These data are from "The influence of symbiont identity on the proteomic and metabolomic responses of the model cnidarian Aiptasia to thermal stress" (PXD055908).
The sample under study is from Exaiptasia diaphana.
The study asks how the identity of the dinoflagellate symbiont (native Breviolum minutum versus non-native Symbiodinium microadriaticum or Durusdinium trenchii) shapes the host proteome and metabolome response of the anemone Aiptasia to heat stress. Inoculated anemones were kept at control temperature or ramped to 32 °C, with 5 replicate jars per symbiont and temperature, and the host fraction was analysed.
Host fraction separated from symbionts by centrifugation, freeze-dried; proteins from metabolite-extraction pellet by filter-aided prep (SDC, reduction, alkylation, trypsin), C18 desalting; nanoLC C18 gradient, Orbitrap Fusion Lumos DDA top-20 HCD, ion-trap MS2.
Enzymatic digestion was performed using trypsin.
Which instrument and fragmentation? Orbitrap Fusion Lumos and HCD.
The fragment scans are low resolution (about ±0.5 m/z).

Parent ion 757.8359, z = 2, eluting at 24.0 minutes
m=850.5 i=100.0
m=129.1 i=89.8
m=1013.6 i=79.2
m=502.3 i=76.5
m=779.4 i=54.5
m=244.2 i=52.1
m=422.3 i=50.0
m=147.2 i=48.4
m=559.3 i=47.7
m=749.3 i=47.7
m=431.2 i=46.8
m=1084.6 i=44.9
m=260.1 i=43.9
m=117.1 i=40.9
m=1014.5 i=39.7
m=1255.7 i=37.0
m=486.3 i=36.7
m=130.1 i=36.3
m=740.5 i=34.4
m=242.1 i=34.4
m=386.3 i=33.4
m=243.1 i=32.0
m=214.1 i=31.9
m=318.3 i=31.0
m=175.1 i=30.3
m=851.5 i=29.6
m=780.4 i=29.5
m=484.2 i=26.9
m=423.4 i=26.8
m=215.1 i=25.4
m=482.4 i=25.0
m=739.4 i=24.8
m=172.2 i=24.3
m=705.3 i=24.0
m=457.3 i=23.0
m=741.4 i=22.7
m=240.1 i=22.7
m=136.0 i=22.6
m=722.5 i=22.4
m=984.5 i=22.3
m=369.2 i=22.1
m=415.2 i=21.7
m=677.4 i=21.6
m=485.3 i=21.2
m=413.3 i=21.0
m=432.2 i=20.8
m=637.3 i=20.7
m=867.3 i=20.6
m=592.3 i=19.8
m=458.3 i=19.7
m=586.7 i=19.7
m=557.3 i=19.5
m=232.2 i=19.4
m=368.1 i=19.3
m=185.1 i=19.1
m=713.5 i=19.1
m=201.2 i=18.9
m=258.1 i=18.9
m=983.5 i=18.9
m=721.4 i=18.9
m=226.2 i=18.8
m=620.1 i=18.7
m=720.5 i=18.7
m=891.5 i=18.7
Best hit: [+57.0215]-SDGNAYAGYHGAFK
ID confidence: low, 55%
Runners-up: SD[+57.0215]GNAYAGYHGAFK (very low, 15%)
Neutral mass: 1513.657 Da
Identified fragments (top candidate): 850.5: y8+ | 129.1: y1-H2O+ | 1013.6: y9+ | 502.3: b5+ | 779.4: y7+ | 422.3: y4+ | 147.2: y1+ | 559.3: y5+ | 431.2: b4+ | 1084.6: y10+ | 260.1: b2+ | 117.1: a1+ | 1014.5: y9+ isotope | 1255.7: y12+ | 242.1: b2-H2O+ | 851.5: y8+ isotope | 780.4: y7+ isotope | 484.2: b5-H2O+ | 705.3: y6-NH3+ | 136.0: immonium Y | 722.5: y6+ | 413.3: b4-H2O+ | 637.3: a6+ | 232.2: a2+